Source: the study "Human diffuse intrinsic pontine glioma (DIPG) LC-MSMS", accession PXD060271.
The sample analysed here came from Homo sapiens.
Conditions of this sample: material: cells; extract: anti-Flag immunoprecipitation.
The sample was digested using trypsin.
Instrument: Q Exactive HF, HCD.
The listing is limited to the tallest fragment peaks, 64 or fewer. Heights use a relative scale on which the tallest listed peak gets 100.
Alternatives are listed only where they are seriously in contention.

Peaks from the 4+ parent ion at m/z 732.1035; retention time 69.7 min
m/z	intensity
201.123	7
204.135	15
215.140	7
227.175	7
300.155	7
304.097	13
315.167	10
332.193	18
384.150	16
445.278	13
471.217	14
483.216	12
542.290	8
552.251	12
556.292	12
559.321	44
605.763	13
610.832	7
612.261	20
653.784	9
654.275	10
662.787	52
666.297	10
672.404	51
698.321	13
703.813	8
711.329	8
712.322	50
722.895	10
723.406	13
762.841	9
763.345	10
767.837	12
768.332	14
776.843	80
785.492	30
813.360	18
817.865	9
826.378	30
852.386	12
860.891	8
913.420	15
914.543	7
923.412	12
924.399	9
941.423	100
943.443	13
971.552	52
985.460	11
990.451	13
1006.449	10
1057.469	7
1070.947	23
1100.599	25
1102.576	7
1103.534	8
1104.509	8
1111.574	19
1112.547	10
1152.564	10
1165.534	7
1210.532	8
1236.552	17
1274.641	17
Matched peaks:
204.135  y2 +GK
332.193  y3 +Q
445.278  y4 +L
559.321  y5 +N
672.404  y6 +I
785.492  y7 +L
914.543  y8 +E
971.552  y9 +G
1100.599  y10 +E
1274.641  y11 +C[Propionamide]
552.251  b4
666.297  b5 +N
813.360  b6 +F
941.423  b7 +Q
471.217  b7²⁺
1210.532  b10 +PGD
605.763  b10²⁺
662.787  b11²⁺ +N
712.322  b12²⁺ +V
776.843  b13²⁺ +E
826.378  b14²⁺ +V
1070.947  b18²⁺
315.167  y3-NH3
542.290  y5-NH3
923.412  b7-H2O
924.399  b7-NH3
653.784  b11-H2O²⁺
654.275  b11-NH3²⁺
703.813  b12-NH3²⁺
767.837  b13-H2O²⁺
768.332  b13-NH3²⁺
817.865  b14-NH3²⁺
227.175  LI internal
300.155  GEL internal
304.097  C[Propionamide]E internal
384.150  PGDN internal
612.261  PGDNVE internal
Potential peptides:
1. EREHNFQPGDNVEVC[Propionamide]EGELINLQGK | 90%
Cleavages seen: 18 of 24
Protein match: Transcription elongation factor SPT5 (SUPT5H, O00267)
Species: Homo sapiens
Order taken from the database: E1-H4, P8-D10, G24-K25